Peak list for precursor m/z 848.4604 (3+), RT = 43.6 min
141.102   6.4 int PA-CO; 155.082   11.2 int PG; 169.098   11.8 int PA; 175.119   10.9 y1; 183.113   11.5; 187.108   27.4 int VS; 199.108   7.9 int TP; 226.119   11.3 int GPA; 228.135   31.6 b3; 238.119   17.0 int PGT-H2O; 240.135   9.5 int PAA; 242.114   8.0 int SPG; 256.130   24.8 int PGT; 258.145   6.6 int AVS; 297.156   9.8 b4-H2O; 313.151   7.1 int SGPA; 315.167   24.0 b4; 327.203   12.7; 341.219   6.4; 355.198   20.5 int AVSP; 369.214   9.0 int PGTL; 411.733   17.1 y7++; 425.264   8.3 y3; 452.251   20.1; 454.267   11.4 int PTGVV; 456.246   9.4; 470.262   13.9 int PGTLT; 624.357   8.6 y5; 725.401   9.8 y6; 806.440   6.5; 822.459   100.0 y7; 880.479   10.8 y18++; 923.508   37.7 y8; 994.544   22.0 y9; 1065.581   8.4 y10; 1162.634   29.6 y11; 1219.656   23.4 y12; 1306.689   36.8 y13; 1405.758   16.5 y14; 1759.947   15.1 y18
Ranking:
1. GAVSPGTLTPTGVVSGPAATPTAQHLR (confidence 99%)
Modified residues: none
From protein: Transcriptional coactivator YAP1 (YAP1, P46937)
Species: Homo sapiens
Neutral mass: 2542.359 Da
Termini: one end was not made by the enzyme
Stretches of unproven order: G1-V3, P5-T9, P10-V13, A23-Q24, H25-L26

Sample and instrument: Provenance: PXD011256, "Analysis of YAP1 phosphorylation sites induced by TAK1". The sample was obtained from Homo sapiens. The study maps YAP residues phosphorylated by the kinase TAK1. Flag-tagged YAP was immunoprecipitated from HEK293T cells co-transfected with HA-tagged wild-type TAK1 or a kinase-dead TAK1 mutant, and its phosphorylation sites were compared by LC-MS/MS. Recorded for this sample: strain: HEK293T; material: cells; genotype: Flag-YAP with HA-TAK1 kinase-dead overexpression; extract: anti-Flag immunoprecipitate (YAP). The peptides result from digestion with trypsin. Mass spectrometer LTQ Orbitrap Elite, fragmentation HCD.